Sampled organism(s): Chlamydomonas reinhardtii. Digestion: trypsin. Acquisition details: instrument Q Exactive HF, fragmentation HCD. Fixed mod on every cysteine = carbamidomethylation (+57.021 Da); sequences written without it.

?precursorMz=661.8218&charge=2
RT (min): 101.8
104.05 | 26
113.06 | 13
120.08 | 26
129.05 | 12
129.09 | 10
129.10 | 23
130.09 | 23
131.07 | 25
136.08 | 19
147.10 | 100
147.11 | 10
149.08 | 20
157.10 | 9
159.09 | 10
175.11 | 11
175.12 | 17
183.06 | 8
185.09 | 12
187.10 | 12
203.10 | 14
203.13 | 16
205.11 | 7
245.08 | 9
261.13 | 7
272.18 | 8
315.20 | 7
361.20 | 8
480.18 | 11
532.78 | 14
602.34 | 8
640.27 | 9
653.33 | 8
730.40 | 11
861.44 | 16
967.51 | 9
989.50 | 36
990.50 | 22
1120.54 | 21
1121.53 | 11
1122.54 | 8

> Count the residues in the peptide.
Length: 11 residues.

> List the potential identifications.
TTMGAMQQLWR
Conf.: 99%
Other possibilities: nothing close

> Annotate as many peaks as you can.
y1 +R = 175.12; y2 +W = 361.20; y4 +QL = 602.34; y5 +Q = 730.40; y6 +M = 861.44; y8 +GA = 989.50; y9 +M = 1120.54; b2 +TT = 203.10; b2-H2O = 185.09; a2 = 175.11; Imm-M = 104.05; Imm-W = 159.09

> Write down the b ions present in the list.
b2.

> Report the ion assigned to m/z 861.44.
The signal at m/z 861.44 corresponds to y6, namely the last 6 residues (MQQLWR), charge 1+.

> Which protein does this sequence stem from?
Uncharacterized protein (CHLRE_02g103700v5, A0A2K3E2H5), residues 48 to 58.

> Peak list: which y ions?
y1, y2, y4, y5, y6, y8 and y9.